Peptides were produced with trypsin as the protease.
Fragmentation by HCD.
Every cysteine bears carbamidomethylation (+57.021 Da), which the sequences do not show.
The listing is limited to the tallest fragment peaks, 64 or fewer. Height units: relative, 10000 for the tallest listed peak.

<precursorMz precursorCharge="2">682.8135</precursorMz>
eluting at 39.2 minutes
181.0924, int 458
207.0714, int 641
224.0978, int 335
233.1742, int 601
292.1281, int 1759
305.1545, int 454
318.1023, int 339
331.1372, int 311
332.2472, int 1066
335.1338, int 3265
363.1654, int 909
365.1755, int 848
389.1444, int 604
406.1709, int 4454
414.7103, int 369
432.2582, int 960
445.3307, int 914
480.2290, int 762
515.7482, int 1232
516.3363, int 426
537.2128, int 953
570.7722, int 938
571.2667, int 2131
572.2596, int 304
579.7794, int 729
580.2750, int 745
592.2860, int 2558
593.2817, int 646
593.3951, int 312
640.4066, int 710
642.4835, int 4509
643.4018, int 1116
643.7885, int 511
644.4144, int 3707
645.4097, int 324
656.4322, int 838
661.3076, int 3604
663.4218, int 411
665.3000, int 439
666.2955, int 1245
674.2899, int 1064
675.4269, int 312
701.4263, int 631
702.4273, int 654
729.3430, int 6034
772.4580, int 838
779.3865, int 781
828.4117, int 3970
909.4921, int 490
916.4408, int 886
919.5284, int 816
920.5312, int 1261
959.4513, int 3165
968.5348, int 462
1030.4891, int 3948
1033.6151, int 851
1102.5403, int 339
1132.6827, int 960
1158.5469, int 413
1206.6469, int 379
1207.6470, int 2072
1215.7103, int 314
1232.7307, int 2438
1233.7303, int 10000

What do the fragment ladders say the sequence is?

The precursor's neutral mass is 1363.612 Da, given m/z 682.8135 and charge 2+.

Start at 19.018 (water plus a proton) and follow the y series from the C-terminus:
y? 432.2582: +413.2404 = residues left unassigned
y? 592.2860: +160.0278 = C(+57.02)
y? 729.3430: +137.0570 = H
y? 828.4117: +99.0687 = V
y? 959.4513: +131.0396 = M
y? 1030.4891: +71.0378 = A
y? 1158.5469: +128.0578 = Q
From the end of the y ladder to the whole peptide (MH+): 206.07 = Y with the terminal +43.01

b series, N-terminal end first, starting from the mass of a proton (1.007):
b? 335.1338: +334.1265 = residues left unassigned
b? 406.1709: +71.0371 = A
b? 537.2128: +131.0419 = M

Result: (+43.01)-YQAMVHC<413.2404>, incomplete where a mass is shown.

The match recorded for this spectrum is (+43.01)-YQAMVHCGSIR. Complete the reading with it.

GSIR weighs 413.239, for the gap of 413.2404.
Total: 1363.613 Da calculated, 1363.612 Da from the precursor.

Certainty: secure
Peak labels: b_2+ (335.1338); y_6++ (365.1755); b_3-NH3+ (389.1444); b_3+ (406.1709); y_7++ (414.7103); y_4+ (432.2582); y_8++ (480.2290); y_9++ (515.7482); b_4+ (537.2128); y_10-H2O++ (570.7722); y_10-NH3++ (571.2667); y_10++ (579.7794); y_5+ (592.2860); y_6+ (729.3430); y_7+ (828.4117); y_8+ (959.4513); y_9+ (1030.4891); y_10+ (1158.5469)